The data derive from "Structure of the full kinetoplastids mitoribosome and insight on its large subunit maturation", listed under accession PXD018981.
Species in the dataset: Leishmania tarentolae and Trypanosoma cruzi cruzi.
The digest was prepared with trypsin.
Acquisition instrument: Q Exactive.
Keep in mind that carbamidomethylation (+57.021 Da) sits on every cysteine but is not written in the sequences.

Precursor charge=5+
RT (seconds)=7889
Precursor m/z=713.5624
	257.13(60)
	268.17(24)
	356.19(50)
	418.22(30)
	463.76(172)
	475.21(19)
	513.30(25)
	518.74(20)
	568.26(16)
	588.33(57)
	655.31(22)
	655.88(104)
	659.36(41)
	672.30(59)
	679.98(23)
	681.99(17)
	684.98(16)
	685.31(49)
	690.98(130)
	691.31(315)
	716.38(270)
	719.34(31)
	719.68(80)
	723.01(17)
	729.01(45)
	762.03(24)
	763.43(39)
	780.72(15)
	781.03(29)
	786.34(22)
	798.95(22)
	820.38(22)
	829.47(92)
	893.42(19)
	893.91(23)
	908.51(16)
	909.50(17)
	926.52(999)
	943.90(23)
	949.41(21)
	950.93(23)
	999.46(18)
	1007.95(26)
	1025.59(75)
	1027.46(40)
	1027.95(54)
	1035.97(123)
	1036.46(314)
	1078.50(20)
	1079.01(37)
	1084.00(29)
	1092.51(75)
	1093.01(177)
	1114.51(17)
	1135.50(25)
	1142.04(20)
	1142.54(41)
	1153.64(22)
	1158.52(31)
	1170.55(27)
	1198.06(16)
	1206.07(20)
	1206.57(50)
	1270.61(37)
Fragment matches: 418.22 [y3+], 588.33 [y5+], 659.36 [y6+], 716.38 [y7+], 829.47 [y8+], 926.52 [y9+], 463.76 [y9++], 1025.59 [y10+], 513.30 [y10++], 1153.64 [y11+], 655.31 [b7+], 786.34 [b8+], 949.41 [b9+], 475.21 [b9++], 1135.50 [b11+], 568.26 [b11++], 893.42 [b16++], 1035.97 [b20++], 690.98 [b20+++], 1092.51 [b21++], 1142.04 [b22++], 1170.55 [b23++], 780.72 [b23+++], 1206.07 [b24++], 909.50 [y9-NH3+], 1027.46 [b20-NH3++], 1084.00 [b21-NH3++], 356.19 [internal-VGAQ], 691.31 [b20+++ isotope], 893.91 [b16++ isotope], 1027.95 [b20-NH3++ isotope], 1093.01 [b21++ isotope], 1142.54 [b22++ isotope], 1206.57 [b24++ isotope]
Peptide call: GKGGSMHMYSVKNNFFGGNGIVGAQVPIGAGLGWR (0.99)
PTMs: none
Precursor mass error: +1.2 ppm
Bonds covered: 17 of 34
Measured neutral mass: 3562.776 Da